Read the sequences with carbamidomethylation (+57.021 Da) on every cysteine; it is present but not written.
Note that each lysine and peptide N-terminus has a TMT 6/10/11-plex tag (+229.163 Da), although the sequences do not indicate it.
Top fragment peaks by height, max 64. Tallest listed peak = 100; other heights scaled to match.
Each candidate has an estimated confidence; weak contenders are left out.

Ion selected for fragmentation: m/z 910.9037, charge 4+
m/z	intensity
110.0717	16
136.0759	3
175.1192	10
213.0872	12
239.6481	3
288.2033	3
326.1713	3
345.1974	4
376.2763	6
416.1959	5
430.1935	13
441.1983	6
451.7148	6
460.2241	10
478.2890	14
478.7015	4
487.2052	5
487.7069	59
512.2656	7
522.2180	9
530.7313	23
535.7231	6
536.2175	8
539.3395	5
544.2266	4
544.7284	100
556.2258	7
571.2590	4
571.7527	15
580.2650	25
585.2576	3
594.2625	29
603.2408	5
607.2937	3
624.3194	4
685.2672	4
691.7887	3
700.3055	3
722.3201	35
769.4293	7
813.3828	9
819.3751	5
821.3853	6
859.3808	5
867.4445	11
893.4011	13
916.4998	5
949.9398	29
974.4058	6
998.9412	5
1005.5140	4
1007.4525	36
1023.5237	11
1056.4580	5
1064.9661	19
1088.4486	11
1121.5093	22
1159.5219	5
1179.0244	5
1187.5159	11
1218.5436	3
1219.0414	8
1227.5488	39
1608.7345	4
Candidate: DDFDHDNVPDIDDICPENFDISETDFRR
Confidence in the match: confident, 99%
Calculated mass: 3639.5899 Da | Precursor mass error: -1.2 ppm | Matched intensity: 80% | Backbone bonds with an ion: 18 of 27 | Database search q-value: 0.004 | From protein: Thrombospondin-1 (Thbs1, P35441) | Position in protein: 932-959 | Protein's organism: Mus musculus | Precursor neutral mass: 3639.586 Da | Residues the ladder does not order: P16-D20, I21-D25, F26-R27
Ion assignments:
H immonium	110.0717
y1	175.1192
internal PD	213.0872
y3++	239.6481
internal PDI	326.1713
b1	345.1974
b5++	430.1935
internal PDID	441.1983
b2	460.2241
y3	478.2890
b6-H2O++	478.7015
b6++	487.7069
y8++	512.2656
b7-H2O++	535.7231
b7-NH3++	536.2175
b7++	544.7284
internal PDIDD	556.2258
b8-H2O++	585.2576
b8++	594.2625
internal PENFD	603.2408
b3	607.2937
b10-NH3++	691.7887
b10++	700.3055
b4	722.3201
y13++	813.3828
b5	859.3808
y14++	893.4011
y15++	949.9398
b6	974.4058
y16-NH3++	998.9412
y8-H2O	1005.5140
y16++	1007.4525
y8	1023.5237
y17-NH3++	1056.4580
y17++	1064.9661
b7	1088.4486
y18++	1121.5093
a8	1159.5219
y19++	1179.0244
b8	1187.5159
y20-H2O++	1218.5436
y20-NH3++	1219.0414
y20++	1227.5488
y13-NH3	1608.7345

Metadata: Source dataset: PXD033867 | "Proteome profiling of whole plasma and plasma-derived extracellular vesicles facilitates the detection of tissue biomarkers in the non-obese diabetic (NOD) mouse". The sample was prepared from Mus musculus. Conditions of this sample: strain: NOD; fraction: HiRIEF fraction 01. Proteins were subjected to digestion with trypsin. Mass spectrometer: Q Exactive HF. Fragmentation method: HCD.